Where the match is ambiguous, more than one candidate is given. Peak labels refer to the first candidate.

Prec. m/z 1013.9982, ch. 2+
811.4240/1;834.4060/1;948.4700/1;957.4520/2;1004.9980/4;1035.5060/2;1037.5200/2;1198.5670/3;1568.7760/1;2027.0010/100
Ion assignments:
ion	m/z
y(8)+	948.4700
y(9)+	1035.5060
y(10)+	1198.5670
y(18)++	957.4520
b(9)-H2O+	811.4240
precursor-H2O++	1004.9980
precursor+	2027.0010
Best match: LSSATANALYSSNLRDDTK
Reliability: 60%

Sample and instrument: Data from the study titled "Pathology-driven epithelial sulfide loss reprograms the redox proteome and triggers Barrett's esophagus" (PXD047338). The biological source of the sample is Homo sapiens. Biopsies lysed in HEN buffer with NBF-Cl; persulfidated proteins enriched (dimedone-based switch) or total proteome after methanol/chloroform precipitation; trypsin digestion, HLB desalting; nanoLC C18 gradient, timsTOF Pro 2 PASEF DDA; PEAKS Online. Sample conditions: material: esophageal biopsy. The sample was digested using trypsin. Mass spectrometer used: timsTOF Pro 2.